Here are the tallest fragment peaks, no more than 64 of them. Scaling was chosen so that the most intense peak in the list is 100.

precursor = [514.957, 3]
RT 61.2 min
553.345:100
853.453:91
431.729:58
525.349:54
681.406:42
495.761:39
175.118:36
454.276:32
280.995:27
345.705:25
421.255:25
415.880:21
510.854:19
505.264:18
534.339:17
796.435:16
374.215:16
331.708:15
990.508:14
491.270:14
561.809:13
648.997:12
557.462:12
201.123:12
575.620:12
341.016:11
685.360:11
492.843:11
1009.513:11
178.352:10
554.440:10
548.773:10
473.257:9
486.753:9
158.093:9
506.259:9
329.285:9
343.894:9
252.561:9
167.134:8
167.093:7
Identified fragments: 175.118 is y1 +R, 421.255 is y3 +FV, 534.339 is y4 +I, 681.406 is y5 +F, 796.435 is y6 +D, 853.453 is y7 +G, 990.508 is y8 +H, 495.761 is y8++, 454.276 is b4, 553.345 is b5 +V, 345.705 is b6++ +H, 374.215 is b7++ +G, 431.729 is b8++ +D, 1009.513 is b9 +F, 505.264 is b9++, 561.809 is b10++ +I, 158.093 is y1-NH3, 486.753 is y8-H2O++, 685.360 is y12-NH3++, 525.349 is a5, 201.123 is internal-SL
Best hit: RPSLVHGDFIFVR, 0.99
Molecular formula: C72H111N21O17
Monoisotopic mass: 1541.8467 Da
Intensity explained: 73%
Bond coverage: 8 of 12
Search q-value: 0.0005
Precursor neutral mass: 1541.849 Da

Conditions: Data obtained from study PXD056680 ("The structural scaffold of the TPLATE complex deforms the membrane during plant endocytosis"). The sample derives from Arabidopsis thaliana. Purified TPLATE complex crosslinked with DSSO in solution, reduced, alkylated, Trypsin/LysC digested; nanoLC on 50 cm μPAC C18 column, Orbitrap Fusion Lumos data-dependent acquisition with stepped HCD. The enzyme used for digestion was trypsin.